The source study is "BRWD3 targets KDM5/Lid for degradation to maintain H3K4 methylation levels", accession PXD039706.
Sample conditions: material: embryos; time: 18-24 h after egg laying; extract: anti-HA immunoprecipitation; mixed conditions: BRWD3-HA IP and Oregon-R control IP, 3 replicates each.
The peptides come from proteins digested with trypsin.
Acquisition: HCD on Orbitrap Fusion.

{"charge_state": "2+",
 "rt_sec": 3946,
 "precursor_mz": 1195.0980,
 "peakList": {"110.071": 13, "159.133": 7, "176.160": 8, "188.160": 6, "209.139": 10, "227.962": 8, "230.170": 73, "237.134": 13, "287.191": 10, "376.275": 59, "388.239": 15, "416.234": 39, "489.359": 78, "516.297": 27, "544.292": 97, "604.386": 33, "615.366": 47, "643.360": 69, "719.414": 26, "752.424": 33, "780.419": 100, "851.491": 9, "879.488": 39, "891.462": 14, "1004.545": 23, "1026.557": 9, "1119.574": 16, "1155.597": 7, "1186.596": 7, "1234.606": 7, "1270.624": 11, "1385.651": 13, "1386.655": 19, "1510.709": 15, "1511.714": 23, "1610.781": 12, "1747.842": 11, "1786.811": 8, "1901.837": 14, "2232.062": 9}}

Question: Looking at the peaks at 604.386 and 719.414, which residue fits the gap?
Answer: Peak-to-peak difference 115.028; matches aspartate (D), residue mass 115.027.

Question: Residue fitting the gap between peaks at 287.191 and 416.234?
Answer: The residue matching the gap of 129.043 is glutamate (E), residue mass 129.043.

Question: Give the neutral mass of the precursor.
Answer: M = (m/z − 1.00728) × 2 = 2388.181 Da.

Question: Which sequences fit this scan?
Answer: (+229.16)-GEQVHVFEDDLGDDDIK(+229.16)
Probability: 0.99

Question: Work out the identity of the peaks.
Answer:
imm H	110.071
int(VH-CO)	209.139
intact tag	230.170
int(VH)	237.134
b1	287.191
y1	376.275
a2	388.239
b2	416.234
y2	489.359
a3	516.297
b3	544.292
y3	604.386
a4	615.366
b4	643.360
y4	719.414
a5	752.424
b5	780.419
a6	851.491
b6	879.488
y6	891.462
y7	1004.545
b7	1026.557
y8	1119.574
b8	1155.597
p-NH3^2	1186.596
y9	1234.606
b9	1270.624
b10	1385.651
b10 iso1	1386.655
y11	1510.709
y11 iso1	1511.714

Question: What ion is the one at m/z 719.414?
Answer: The identity of the m/z 719.414 peak is y4: the last 4 residues (DDIK), charge 1+.